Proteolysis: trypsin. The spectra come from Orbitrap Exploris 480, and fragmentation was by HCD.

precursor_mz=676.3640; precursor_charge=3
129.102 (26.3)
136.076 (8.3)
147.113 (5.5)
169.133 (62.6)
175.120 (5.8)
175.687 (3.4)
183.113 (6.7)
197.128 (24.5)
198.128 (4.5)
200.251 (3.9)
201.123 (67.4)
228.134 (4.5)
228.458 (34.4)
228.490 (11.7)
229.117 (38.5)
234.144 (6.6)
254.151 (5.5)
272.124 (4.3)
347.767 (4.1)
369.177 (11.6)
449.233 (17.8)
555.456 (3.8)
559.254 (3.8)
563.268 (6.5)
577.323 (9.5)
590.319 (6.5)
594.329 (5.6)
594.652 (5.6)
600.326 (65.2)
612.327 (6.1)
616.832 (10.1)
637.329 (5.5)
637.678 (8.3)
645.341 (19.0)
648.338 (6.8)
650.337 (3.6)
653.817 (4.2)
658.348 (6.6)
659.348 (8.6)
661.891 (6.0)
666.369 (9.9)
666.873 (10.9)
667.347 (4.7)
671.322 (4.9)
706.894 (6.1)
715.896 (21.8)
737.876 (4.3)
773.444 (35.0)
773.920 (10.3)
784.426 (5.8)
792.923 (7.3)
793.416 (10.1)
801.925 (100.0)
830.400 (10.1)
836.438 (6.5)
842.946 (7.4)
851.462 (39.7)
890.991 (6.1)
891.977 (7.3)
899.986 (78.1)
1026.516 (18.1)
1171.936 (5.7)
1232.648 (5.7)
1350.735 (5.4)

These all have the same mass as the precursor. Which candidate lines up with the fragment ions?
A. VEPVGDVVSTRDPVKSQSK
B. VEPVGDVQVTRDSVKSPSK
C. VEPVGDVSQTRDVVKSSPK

Candidate A: VEPVGDVVSTRDPVKSQSK. Matches among the b and y ions: 13 for A, 9 for B and 7 for C.

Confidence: 0.99
Assigned peaks: 147.113 is y1; 234.144 is y2; 449.233 is y4; 577.323 is y5; 773.444 is y7; 1232.648 is y11; 616.832 is y11(2+); 666.369 is y12(2+); 715.896 is y13(2+); 801.925 is y15(2+); 851.462 is y16(2+); 899.986 is y17(2+); 600.326 is y17(3+); 229.117 is b2; 129.102 is y1-18; 706.894 is y13-18(2+); 792.923 is y15-18(2+); 793.416 is y15-17(2+); 842.946 is y16-17(2+); 890.991 is y17-18(2+); 667.347 is b13-18(2+); 201.123 is a2; 169.133 is int. PV-28; 197.128 is int. PV; 254.151 is int. PVG; 272.124 is int. VGD; 369.177 is int. PVGD; 198.128 is int. PV isotope; 666.873 is y12(2+) isotope